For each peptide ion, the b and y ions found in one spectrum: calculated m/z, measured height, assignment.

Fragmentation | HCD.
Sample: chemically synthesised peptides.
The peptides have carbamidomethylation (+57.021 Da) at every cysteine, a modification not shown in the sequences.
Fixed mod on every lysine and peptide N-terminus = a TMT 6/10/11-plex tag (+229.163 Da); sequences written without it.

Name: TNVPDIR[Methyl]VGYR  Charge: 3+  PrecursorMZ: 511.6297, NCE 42
175.1190 13 y1
331.2179 7 b1
332.6981 1 y5++
338.1823 1 y2
389.2401 100 y6++
395.2037 7 y3
445.2608 28 b2
494.2722 17 y4
495.2800 6 y8++
544.3292 15 b3
756.4089 20 b5

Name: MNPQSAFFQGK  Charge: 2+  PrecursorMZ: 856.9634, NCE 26
361.2107 47 b1
376.2757 19 y1
433.2972 35 y2
475.2536 100 b2
561.3558 23 y3
572.3064 4 b3
619.8402 12 y9++
676.8616 9 y10++
700.3650 18 b4
708.4242 29 y4
787.3970 16 b5
855.4926 31 y5
858.4341 21 b6
926.5297 19 y6
1005.5025 20 b7
1013.5618 25 y7
1141.6204 6 y8
1152.5709 16 b8
1238.6731 71 y9
1280.6295 15 b9
1337.6510 6 b10
1352.7161 32 y10

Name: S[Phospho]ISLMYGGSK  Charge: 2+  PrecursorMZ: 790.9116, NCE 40
376.2757 64 y1
397.1686 42 b1
463.3078 33 y2
520.3292 41 y3
577.3507 100 y4
740.4140 70 y5
871.4545 42 y6
984.5386 14 y7
1071.5706 22 y8
1184.6547 7 y9

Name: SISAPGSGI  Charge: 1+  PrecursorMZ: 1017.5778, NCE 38
132.1019 2 y1
189.1234 3 y2
276.1554 3 y3
317.2022 56 b1
333.1768 2 y4
430.2296 21 y5
430.2863 37 b2
501.2667 3 y6
517.3184 100 b3
588.3555 38 b4
685.4082 2 b5
742.4297 4 b6
829.4617 3 b7
886.4832 2 b8

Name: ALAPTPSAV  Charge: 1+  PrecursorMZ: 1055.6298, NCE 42
118.0863 1 y1
189.1234 3 y2
276.1554 3 y3
301.2073 100 b1
373.2082 11 y4
414.2914 74 b2
474.2558 1 y5
485.3285 31 b3
582.3813 2 b4
683.4290 1 b5

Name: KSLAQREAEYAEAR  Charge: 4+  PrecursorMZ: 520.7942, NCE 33
175.1190 9 y1
246.1561 47 y2
294.2177 4 b1++
337.7337 2 b2++
375.1987 2 y3
381.5852 5 b6+++
394.2757 4 b3++
424.5994 5 b7+++
429.7943 7 b4++
446.2358 7 y4
491.2926 16 b9+++
493.8236 5 b5++
545.6470 11 b10+++
569.3261 25 b11+++
609.2991 11 y5
612.3403 100 b12+++
636.0193 9 b13+++
647.3127 4 y11++
703.8548 2 y12++
736.4353 4 b9++
738.3417 4 y6
747.3708 5 y13++
809.3788 4 y7
817.9670 4 b10++
853.4855 5 b11++
918.0068 2 b12++
938.4214 2 y8